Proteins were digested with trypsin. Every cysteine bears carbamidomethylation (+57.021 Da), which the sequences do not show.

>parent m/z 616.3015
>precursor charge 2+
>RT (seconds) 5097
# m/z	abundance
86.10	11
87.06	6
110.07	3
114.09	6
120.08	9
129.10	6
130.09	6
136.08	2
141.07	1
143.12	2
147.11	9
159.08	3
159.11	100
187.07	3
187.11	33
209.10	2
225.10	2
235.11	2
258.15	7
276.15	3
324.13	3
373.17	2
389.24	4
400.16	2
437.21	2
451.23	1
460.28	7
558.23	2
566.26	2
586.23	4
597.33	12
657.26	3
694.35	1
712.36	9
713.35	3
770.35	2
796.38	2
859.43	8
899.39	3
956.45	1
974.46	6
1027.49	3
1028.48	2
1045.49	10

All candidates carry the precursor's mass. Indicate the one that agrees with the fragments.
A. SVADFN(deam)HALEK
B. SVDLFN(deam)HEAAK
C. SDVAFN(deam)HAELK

Choose A, SVADFN(deam)HALEK. b and y ion matches: 13 for A, 3 for B and 7 for C.

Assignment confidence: 0.99
Annotated peaks: y1 at 147.11; y2 at 276.15; y3 at 389.24; y4 at 460.28; y5 at 597.33; y6 at 712.36; y7 at 859.43; y8 at 974.46; y9 at 1045.49; b2 at 187.11; b3 at 258.15; b4 at 373.17; b9 at 956.45; y1-H2O at 129.10; y1-NH3 at 130.09; y6-H2O at 694.35; y9-H2O at 1027.49; y9-NH3 at 1028.48; a2 at 159.11; internal AD-CO at 159.08; internal AD at 187.07; internal HA at 209.10; internal N(deam)HA at 324.13; internal FN(deam)H at 400.16; internal N(deam)HAL at 437.21; internal HALE at 451.23; immonium L/I at 86.10; immonium H at 110.07; immonium F at 120.08